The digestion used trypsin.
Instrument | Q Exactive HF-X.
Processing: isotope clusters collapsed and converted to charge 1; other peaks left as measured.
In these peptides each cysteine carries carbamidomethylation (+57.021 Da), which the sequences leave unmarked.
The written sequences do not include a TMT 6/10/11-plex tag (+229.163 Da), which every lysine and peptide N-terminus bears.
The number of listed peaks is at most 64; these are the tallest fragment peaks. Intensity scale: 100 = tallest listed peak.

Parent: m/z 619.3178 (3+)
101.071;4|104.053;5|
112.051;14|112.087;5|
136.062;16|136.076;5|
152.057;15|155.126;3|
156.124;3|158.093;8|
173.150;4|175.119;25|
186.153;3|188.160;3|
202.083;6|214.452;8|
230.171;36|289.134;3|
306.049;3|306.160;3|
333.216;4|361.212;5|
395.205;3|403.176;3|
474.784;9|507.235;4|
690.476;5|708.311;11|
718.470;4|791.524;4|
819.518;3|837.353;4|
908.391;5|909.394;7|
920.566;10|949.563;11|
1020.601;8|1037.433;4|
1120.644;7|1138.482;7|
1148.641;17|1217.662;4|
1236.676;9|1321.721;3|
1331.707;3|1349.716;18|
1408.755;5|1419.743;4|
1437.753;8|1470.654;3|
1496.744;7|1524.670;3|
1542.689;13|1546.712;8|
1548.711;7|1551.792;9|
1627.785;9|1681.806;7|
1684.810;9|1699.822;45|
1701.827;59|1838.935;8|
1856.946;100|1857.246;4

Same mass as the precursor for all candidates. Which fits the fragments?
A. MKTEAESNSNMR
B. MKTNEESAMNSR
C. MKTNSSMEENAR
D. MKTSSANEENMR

A. Per candidate, the matched b and y ions number 14 for A, 9 for B, 9 for C and 8 for D.

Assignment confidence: very strong
Peak annotations: 104.053 = imm M | 112.087 = imm R-NH3 | 158.093 = y1-NH3 | 175.119 = y1 | 230.171 = tag ion | 289.134 = y2-NH3 | 306.160 = y2 | 333.216 = a1 | 361.212 = b1 | 403.176 = y3-NH3 | 474.784 = b4^2+ | 507.235 = y4 | 690.476 = a2 | 708.311 = y6 | 718.470 = b2 | 791.524 = a3 | 819.518 = b3 | 837.353 = y7 | 908.391 = y8 | 1037.433 = y9 | 1120.644 = a6 | 1138.482 = y10 | 1148.641 = b6 | 1217.662 = b7-H2O | 1321.721 = a8 | 1331.707 = b8-H2O | 1349.716 = b8